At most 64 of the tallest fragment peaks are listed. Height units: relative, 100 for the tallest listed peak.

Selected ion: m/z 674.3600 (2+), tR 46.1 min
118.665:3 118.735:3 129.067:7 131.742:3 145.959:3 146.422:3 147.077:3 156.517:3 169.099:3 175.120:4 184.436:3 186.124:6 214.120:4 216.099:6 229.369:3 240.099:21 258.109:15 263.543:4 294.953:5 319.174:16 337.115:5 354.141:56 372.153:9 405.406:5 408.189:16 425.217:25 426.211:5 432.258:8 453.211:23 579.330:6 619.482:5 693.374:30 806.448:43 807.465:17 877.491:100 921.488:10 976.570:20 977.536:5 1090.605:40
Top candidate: EQNVALNFIGSR
Posterior probability: 90%
Close rivals: none
Precursor mass error: +8.3 ppm; Cleavages seen: 9 of 11; Neutral mass: 1346.705 Da; Stretches of unproven order: E1-Q2, G10-S11
Annotation:
118.665 3 unassigned
118.735 3 unassigned
129.067 7 unassigned
131.742 3 unassigned
145.959 3 unassigned
146.422 3 unassigned
147.077 3 unassigned
156.517 3 unassigned
169.099 3 unassigned
175.120 4 y1
184.436 3 unassigned
186.124 6 internal-NV-CO
214.120 4 internal-NV
216.099 6 unassigned
229.369 3 unassigned
240.099 21 b2-H2O
258.109 15 b2
263.543 4 unassigned
294.953 5 unassigned
319.174 16 y3
337.115 5 unassigned
354.141 56 b3-H2O
372.153 9 b3
405.406 5 unassigned
408.189 16 unassigned
425.217 25 unassigned
426.211 5 unassigned
432.258 8 y4
453.211 23 b4-H2O
579.330 6 y5
619.482 5 unassigned
693.374 30 y6
806.448 43 y7
807.465 17 unassigned
877.491 100 y8
921.488 10 unassigned
976.570 20 y9
977.536 5 unassigned
1090.605 40 y10

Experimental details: Organism(s): Homo sapiens. Fragment ions were generated by HCD.